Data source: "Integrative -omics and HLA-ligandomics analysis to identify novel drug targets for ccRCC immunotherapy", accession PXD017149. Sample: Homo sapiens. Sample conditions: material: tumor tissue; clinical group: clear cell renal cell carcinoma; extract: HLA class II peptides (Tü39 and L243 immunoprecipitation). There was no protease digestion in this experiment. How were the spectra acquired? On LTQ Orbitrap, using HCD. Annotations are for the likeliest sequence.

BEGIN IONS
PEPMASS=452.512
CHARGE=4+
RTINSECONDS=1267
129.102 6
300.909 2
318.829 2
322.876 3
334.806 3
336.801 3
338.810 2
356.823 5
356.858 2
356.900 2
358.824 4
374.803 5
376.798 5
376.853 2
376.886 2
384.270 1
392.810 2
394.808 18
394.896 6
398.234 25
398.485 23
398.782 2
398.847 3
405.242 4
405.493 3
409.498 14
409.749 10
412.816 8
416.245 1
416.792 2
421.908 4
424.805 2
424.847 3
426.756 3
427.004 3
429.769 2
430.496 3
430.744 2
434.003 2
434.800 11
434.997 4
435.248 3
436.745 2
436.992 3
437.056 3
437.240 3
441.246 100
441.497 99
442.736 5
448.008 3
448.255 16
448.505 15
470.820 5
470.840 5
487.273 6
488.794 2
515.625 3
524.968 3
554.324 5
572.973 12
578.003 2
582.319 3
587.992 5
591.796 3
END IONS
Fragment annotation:
- 591.796: y(10)^2
- 384.270: b(3)
- 554.324: b(13)^3
- 578.003: b(14)^3
- 448.008: parent-H2O^4
- 448.255: parent-NH3^4
- 448.505: parent-NH3^4 13C
Possible peptides:
* RVKKIHENEKRLEAG: 90%
Modified residues: none
Formula: C77H135N27O23
Calculated monoisotopic mass: 1806.0224 Da
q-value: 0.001
Measured neutral mass: 1806.019 Da
Order not fixed by the main ion series: R1-K3, K4-I5, H6-E13